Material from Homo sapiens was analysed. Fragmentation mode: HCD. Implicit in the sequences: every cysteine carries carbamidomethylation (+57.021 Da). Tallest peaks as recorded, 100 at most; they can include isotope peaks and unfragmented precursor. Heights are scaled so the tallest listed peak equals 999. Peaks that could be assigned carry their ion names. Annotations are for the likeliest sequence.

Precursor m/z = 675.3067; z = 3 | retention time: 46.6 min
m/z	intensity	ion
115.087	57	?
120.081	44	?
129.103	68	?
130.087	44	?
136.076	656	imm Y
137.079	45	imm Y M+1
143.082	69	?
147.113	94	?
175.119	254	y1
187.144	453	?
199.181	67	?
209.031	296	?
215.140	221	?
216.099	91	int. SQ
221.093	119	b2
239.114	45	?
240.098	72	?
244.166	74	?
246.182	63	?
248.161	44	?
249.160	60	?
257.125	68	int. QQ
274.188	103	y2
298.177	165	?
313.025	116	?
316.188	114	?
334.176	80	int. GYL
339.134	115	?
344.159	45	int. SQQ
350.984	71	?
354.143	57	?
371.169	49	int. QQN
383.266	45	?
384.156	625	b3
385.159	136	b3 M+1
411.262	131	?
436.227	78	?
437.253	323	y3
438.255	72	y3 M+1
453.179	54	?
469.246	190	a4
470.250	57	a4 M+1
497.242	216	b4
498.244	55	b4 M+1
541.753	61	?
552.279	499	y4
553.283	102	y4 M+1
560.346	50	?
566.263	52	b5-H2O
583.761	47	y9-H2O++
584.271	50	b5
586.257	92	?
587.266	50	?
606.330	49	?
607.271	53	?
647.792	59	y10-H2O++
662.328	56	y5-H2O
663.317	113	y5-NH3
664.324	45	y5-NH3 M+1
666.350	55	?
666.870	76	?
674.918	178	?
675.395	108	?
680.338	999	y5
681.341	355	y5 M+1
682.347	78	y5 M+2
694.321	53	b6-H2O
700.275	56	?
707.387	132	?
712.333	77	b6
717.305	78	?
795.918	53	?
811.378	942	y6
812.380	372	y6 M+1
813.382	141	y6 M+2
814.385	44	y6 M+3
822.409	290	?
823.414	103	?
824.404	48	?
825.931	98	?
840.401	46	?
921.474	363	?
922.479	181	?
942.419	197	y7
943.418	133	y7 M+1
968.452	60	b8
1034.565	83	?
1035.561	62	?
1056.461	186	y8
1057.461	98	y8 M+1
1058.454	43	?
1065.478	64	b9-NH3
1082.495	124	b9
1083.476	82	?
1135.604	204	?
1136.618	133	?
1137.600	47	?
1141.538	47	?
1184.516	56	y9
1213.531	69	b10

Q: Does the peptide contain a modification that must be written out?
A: No, nothing to report.

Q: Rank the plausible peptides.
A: YGYLSQQQNMMQDYVR
Match probability: 99%

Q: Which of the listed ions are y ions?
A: y1, y2, y3, y4, y5, y6, y7, y8 and y9.

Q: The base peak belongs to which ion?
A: The identity of the m/z 680.338 peak is y5: the last 5 residues (QDYVR), charge 1+.